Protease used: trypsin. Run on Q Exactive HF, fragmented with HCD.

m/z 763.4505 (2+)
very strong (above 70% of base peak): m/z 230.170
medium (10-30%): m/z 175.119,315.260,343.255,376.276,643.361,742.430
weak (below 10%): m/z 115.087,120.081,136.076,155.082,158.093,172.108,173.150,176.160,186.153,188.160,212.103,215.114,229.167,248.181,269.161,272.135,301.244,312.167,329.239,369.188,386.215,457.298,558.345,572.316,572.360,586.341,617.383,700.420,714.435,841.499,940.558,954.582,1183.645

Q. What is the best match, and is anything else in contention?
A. (+229.16)-LNEGVVISVGPGR (99%)

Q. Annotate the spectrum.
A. 158.093 y1-NH3 | 175.119 y1 | 212.103 int. GPG | 215.114 y2-NH3 | 230.170 tag ion | 312.167 y3-NH3 | 315.260 a1 | 343.255 b1 | 369.188 y4-NH3 | 386.215 y4 | 457.298 b2 | 558.345 a3 | 572.316 y6 | 586.341 b3 | 643.361 b4 | 714.435 a5 | 742.430 b5 | 841.499 b6 | 940.558 y10 | 954.582 b7 | 1183.645 y12

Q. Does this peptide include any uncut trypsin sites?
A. No.

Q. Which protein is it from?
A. Uncharacterized protein (EHUX00137_LOCUS18511, R1CYU7), residues 38 to 50; the same sequence is also encoded elsewhere (other genes: 1).

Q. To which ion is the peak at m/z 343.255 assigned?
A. The ion b1 accounts for m/z 343.255: the first residue (L), charge 1+.

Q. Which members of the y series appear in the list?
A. y1, y4, y6, y10 and y12.